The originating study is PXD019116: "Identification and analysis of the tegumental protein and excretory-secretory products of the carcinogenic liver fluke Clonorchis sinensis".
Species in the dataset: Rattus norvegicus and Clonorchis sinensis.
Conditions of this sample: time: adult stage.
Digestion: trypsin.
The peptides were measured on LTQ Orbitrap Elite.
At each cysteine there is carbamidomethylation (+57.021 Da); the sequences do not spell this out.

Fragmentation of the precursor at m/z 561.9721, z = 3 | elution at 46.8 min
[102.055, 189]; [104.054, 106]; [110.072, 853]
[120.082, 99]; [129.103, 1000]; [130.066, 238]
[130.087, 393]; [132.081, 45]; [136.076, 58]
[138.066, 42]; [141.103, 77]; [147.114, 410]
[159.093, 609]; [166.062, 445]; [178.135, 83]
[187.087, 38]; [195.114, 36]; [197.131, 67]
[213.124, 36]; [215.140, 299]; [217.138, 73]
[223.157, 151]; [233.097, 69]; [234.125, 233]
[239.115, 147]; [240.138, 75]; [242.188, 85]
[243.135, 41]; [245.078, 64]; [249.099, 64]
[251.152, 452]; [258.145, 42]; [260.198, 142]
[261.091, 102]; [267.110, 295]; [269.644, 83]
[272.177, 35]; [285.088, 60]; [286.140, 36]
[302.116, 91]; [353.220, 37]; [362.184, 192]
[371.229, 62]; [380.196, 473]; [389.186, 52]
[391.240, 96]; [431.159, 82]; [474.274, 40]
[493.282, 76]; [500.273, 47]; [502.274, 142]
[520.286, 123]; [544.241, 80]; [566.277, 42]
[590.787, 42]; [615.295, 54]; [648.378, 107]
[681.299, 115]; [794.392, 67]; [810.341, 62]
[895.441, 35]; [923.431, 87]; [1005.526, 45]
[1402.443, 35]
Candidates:
- IHELWDELKEMLK	very strong, 99%
Modifications: none; Chemical formula: C77H122N18O22S; Theoretical neutral mass: 1682.8702 Da; Mass error: +14.4 ppm; Explained intensity: 78%; Bonds covered: 11 of 12; Observed mass: 1682.894 Da
Peak identities:
129.103: y1-H2O
110.072: immonium H
159.093: immonium W
380.196: b3
251.152: b2
147.114: y1
130.087: y1-NH3
215.140: internal-EL-CO
267.110: internal-HE
362.184: b3-H2O
102.055: immonium E
223.157: a2
239.115: internal-HE-CO
260.198: y2
502.274: y4-H2O
520.286: y4
648.378: y5
104.054: immonium M
261.091: internal-EM
391.240: y3
302.116: internal-WD
923.431: b7
242.188: y2-H2O
431.159: internal-WDE
544.241: internal-ELWD
493.282: b4
240.138: internal-KE-H2O
233.097: internal-EM-CO
794.392: b6
245.078: internal-DE
249.099: internal-HE-H2O
371.229: internal-ELK
389.186: internal-KEM
500.273: internal-ELKE
1005.526: y8
258.145: internal-KE
566.277: internal-HELW
243.135: internal-EL
353.220: internal-ELK-H2O
895.441: a7